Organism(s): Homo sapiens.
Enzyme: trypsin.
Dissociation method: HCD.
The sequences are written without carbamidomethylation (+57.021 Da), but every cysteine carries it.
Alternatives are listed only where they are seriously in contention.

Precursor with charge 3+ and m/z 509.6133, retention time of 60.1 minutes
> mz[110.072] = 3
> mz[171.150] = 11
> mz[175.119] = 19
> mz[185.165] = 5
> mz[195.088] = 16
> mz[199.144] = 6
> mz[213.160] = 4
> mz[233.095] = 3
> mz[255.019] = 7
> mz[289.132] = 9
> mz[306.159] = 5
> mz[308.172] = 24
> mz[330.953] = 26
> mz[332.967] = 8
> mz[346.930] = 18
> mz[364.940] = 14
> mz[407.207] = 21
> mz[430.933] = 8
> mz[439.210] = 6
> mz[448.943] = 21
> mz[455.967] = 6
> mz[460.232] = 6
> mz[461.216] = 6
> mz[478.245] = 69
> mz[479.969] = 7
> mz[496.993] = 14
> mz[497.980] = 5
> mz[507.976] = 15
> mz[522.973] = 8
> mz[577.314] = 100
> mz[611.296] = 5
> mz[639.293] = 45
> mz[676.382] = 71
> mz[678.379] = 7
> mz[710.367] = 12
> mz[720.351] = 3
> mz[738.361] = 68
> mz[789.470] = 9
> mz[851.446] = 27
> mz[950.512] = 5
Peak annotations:
y1: 175.119
y2: 306.159
y3: 407.207
y4: 478.245
y5: 577.314
y6: 676.382
y7: 789.470
b2: 195.088
b3: 308.172
b4: 439.210
b6: 639.293
b7: 738.361
b8: 851.446
b9: 950.512
y2-NH3: 289.132
y4-H2O: 460.232
y4-NH3: 461.216
b7-H2O: 720.351
a6: 611.296
a7: 710.367
internal VV-CO: 171.150
internal VI-CO: 185.165
internal VV: 199.144
internal VI: 213.160
internal TM: 233.095
immonium H: 110.072
Sequence: GHLMAEVIVVATMR (99%)
Theoretical neutral mass: 1525.8109 Da; Error: +4.7 ppm; Explained intensity: 77%; Bonds covered: 11 of 13; Protein match: Polyunsaturated fatty acid lipoxygenase ALOX15 (ALOX15, P16050); Neutral mass: 1525.818 Da; Residues whose order the peaks leave open: G1-H2, A5-E6